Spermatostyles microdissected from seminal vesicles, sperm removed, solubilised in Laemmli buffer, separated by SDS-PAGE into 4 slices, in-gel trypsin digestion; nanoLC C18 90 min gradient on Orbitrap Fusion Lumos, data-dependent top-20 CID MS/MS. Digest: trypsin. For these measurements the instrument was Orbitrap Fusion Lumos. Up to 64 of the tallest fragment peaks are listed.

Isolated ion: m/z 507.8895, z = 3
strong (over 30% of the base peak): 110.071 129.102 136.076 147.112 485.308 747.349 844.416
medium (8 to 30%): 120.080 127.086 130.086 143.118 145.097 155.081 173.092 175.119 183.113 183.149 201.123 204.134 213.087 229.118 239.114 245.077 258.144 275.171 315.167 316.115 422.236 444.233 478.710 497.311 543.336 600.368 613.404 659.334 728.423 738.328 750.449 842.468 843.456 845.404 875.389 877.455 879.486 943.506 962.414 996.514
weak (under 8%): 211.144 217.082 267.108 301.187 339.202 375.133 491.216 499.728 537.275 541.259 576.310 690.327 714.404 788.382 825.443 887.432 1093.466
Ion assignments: 147.112 = y1 +K; 204.134 = y2 +G; 738.328 = y6; 875.389 = y7 +H; 962.414 = y8 +S; 1093.466 = y9 +M; 229.118 = b2 +LD; 129.102 = y1-H2O; 130.086 = y1-NH3; 315.167 = y3-H2O; 201.123 = a2; 110.071 = immonium H; 120.080 = immonium F
Peptide call: LDEAMSHFEEEGK
Conf.: 99%
Molecular formula: C64H96N16O25S
Intensity explained: 24%
Cleavages seen: 7 of 12
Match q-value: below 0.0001
Observed mass: 1520.647 Da